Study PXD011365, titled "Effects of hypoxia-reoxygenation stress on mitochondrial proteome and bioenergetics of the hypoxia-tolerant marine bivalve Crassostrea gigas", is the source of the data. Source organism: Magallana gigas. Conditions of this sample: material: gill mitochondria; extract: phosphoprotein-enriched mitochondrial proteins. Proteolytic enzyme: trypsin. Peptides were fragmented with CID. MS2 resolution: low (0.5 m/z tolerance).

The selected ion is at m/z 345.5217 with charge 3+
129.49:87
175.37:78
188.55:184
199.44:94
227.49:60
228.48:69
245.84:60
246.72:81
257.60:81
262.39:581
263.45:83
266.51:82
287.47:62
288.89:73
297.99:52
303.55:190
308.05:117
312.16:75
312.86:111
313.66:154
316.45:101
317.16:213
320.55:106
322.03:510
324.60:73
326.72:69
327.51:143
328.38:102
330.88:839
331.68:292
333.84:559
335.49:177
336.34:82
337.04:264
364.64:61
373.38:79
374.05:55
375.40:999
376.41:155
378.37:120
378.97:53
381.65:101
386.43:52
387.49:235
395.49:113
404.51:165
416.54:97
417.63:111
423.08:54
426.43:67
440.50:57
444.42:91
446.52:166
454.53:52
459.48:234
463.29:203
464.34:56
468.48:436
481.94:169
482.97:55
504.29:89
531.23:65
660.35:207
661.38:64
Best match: VKTDSELSR (0.40); alternatively QVFREEVK (0.30)
The evidence is split between these peptides.
Fragment assignments (top candidate): y1 = 175.37, b2 = 228.48, y2 = 262.39, b5++ = 266.51, b6-H2O++ = 322.03, b6++ = 330.88, y3 = 375.40, y3 13C = 376.41, b7++ = 387.49, y7++ = 404.51, b4 = 444.42, y8++ = 468.48, y4 = 504.29, b6 = 660.35, b6 13C = 661.38